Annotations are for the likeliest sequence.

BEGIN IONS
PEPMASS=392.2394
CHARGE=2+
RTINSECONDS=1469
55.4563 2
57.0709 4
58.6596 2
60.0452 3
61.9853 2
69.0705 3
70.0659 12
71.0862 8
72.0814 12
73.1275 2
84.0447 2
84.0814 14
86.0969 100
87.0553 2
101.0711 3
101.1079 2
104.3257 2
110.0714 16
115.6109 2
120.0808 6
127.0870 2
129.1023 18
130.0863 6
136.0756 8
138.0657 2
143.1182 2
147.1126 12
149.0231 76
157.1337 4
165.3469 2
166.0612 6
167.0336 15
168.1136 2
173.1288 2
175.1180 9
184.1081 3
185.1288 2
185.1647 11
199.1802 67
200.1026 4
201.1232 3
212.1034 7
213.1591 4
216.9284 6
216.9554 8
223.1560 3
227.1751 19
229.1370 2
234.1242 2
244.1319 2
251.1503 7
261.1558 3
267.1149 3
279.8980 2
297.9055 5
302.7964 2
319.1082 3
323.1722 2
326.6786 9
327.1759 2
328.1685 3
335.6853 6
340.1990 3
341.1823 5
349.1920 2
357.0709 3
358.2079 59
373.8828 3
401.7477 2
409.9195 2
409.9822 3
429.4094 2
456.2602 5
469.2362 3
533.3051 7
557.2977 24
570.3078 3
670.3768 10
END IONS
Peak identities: 70.0659 (imm. P), 84.0447 (imm. Q-NH3), 84.0814 (imm. K-NH3), 86.0969 (imm. L/I), 87.0553 (imm. N), 101.0711 (imm. Q), 101.1079 (imm. K), 129.1023 (y1-H2O+), 130.0863 (y1-NH3+), 147.1126 (y1+), 157.1337 (LA-CO internal), 184.1081 (PN-CO internal), 185.1288 (LA internal), 199.1802 (a2+), 200.1026 (AQ internal), 212.1034 (PN internal), 227.1751 (b2+), 244.1319 (y2-NH3+), 261.1558 (y2+), 340.1990 (y3-H2O+), 341.1823 (y3-NH3+), 358.2079 (y3+), 469.2362 (y4-NH3+), 557.2977 (y5+)
Possible peptides:
#1 LLAQPNK, 0.95
Mods: none; Elemental formula: C35H62N10O10; Intensity explained: 55%; Bonds covered: 4 of 6; From protein: Mediator of RNA polymerase II transcription subunit 13-like (Med13l, Q6JPI3); Taxon: Mus musculus; Neutral mass: 782.464 Da

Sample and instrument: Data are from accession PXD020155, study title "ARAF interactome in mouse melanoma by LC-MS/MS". Taxon: Mus musculus. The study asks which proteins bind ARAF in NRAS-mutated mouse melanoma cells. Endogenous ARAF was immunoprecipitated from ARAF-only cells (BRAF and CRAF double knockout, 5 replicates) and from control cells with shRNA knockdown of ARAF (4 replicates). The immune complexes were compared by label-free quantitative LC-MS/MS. The enzyme used for digestion was trypsin. Instrument: Q Exactive HF-X; fragmentation: HCD.